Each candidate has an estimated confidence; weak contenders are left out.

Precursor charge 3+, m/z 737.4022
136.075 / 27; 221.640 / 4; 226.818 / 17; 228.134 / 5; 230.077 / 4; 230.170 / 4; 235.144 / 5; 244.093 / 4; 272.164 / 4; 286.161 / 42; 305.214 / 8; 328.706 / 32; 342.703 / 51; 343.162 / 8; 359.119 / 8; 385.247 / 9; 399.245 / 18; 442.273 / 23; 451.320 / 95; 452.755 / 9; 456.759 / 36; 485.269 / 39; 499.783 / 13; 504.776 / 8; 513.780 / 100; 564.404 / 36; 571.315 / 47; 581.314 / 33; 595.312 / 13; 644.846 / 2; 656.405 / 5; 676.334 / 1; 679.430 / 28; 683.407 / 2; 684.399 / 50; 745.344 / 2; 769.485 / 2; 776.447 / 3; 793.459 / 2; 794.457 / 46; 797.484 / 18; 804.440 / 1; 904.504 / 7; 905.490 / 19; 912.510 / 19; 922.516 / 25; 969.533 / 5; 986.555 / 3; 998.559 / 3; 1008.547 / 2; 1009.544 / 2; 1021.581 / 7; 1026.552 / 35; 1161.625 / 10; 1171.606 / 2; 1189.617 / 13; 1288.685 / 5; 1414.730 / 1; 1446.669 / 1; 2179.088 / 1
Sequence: [TMTpro]-HEIIDGGYVQDDIK[TMTpro], very strong
Modified residues: a TMTpro tag on the N-terminus and a TMTpro tag on K14; Molecular formula: C86[13C]14H158N20[15N]4O31; Theoretical neutral mass: 2209.1876 Da; Matched intensity: 87%; Cleavages seen: 13 of 13; Organism: Bdellovibrio bacteriovorus; Precursor neutral mass: 2209.185 Da; Order not shown by the fragments: none
Peak labels:
513.780 → b7++
451.320 → y1
342.703 → b3++
684.399 → b3
571.315 → b2
794.457 → y4
286.161 → b2++
485.269 → b6++
456.759 → b5++
564.404 → y2
1026.552 → b7
679.430 → y3
136.075 → immonium Y
922.516 → y5
442.273 → b1
905.490 → y5-NH3
912.510 → b5
399.245 → b4++
797.484 → b4
1189.617 → b8
595.312 → b8++
1161.625 → a8
452.755 → y5-H2O++
305.214 → whole tag
343.162 → internal VQD
504.776 → b7-H2O++
359.119 → internal QDD
1021.581 → y6
904.504 → y5-H2O
1288.685 → b9
656.405 → a3
969.533 → b6
228.134 → internal VQ
230.077 → internal DGG
221.640 → b1++
244.093 → internal QD
998.559 → a7
776.447 → y4-H2O
644.846 → b9++
769.485 → a4
1171.606 → b8-H2O
1009.544 → b7-H2O isotope
1008.547 → b7-H2O

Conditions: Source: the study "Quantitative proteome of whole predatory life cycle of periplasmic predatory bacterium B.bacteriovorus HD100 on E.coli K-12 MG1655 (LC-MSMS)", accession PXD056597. Species of origin: Bdellovibrio bacteriovorus HD100. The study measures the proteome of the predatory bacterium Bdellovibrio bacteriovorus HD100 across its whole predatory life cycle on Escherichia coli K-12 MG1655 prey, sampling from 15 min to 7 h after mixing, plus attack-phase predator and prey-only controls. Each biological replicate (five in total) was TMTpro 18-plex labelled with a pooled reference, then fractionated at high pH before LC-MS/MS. Recorded for this sample: strain: HD100 and K-12 MG1655; material: cell pellet; genotype: wild type; medium: Ca/HEPES buffer. Peptides were produced with trypsin as the protease. Tandem mass spectra were obtained on Orbitrap Fusion Lumos.